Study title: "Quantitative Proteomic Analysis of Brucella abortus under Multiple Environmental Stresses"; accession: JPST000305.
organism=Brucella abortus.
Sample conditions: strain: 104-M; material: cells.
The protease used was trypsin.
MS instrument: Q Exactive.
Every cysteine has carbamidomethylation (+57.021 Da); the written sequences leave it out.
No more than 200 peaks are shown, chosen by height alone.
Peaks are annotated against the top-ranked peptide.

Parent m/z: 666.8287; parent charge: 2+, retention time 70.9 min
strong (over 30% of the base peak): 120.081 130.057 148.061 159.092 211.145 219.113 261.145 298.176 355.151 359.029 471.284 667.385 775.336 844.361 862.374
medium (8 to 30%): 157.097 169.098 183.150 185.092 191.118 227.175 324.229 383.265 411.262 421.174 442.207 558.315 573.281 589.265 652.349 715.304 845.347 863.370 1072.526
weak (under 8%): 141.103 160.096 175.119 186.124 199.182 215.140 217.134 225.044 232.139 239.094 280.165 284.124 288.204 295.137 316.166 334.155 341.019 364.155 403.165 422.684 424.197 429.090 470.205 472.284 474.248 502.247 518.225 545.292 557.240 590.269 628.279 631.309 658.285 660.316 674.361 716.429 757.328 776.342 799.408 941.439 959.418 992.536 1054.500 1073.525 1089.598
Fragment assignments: 120.081 [immonium F] | 141.103 [PA-CO internal] | 148.061 [y1] | 157.097 [SP-CO internal] | 159.092 [immonium W] | 160.096 [immonium W isotope] | 169.098 [PA internal] | 183.150 [PL-CO internal] | 185.092 [SP internal] | 191.118 [a2] | 199.182 [LL-CO internal] | 211.145 [PL internal] | 219.113 [b2] | 227.175 [LL internal] | 261.145 [y2] | 280.165 [SPL-H2O internal] | 284.124 [DPA internal] | 298.176 [SPL internal] | 324.229 [PLL internal] | 403.165 [b4-H2O] | 411.262 [SPLL internal] | 421.174 [b4] | 442.207 [PAWS internal] | 470.205 [DPAW internal] | 471.284 [y4] | 472.284 [y4 isotope] | 518.225 [b5] | 558.315 [y5] | 589.265 [b6] | 590.269 [b6 isotope] | 652.349 [PAWSPL internal] | 757.328 [b7-H2O] | 775.336 [b7] | 776.342 [b7 isotope] | 844.361 [b8-H2O] | 862.374 [b8] | 863.370 [b8 isotope] | 959.418 [b9] | 1054.500 [b10-H2O] | 1072.526 [b10] | 1073.525 [b10 isotope]
Proposed peptide: FASDPAWSPLLE (secure, 99%)
Cleavages seen: 9 of 11
Protein: Tol-Pal system protein TolB (tolB, Q57BI3)
Protein positions: 432-443
Organism: Brucella abortus
Observed mass: 1331.643 Da
Peptide ends: one end was not made by the enzyme